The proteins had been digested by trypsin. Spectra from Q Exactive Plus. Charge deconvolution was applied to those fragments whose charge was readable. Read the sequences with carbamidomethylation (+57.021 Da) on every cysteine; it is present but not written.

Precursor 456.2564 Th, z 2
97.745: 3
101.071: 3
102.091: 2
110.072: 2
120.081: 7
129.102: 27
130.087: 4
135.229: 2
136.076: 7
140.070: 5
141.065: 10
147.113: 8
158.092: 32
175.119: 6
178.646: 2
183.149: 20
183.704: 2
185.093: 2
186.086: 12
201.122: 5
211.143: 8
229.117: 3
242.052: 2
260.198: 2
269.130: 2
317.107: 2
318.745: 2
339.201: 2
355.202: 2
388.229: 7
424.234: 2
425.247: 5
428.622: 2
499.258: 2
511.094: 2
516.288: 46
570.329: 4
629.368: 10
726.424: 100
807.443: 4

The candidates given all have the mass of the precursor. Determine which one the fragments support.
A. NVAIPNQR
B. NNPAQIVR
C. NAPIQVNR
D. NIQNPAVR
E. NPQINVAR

NAPIQVNR, option C. Matched b and y ions stand at 1 for A, 1 for B, 6 for C, 1 for D and 1 for E.

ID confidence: 99%
Assignments: Imm-Q at 101.07, a(2) at 158.09, y(1) at 175.12, internal-PI-CO at 183.15, b(2) at 186.09, internal-PI at 211.14, internal-PIQ at 339.20, y(6)-NH3^2 at 355.20, y(3) at 388.23, y(4)-NH3 at 499.26, y(4) at 516.29, y(5) at 629.37, y(6) at 726.42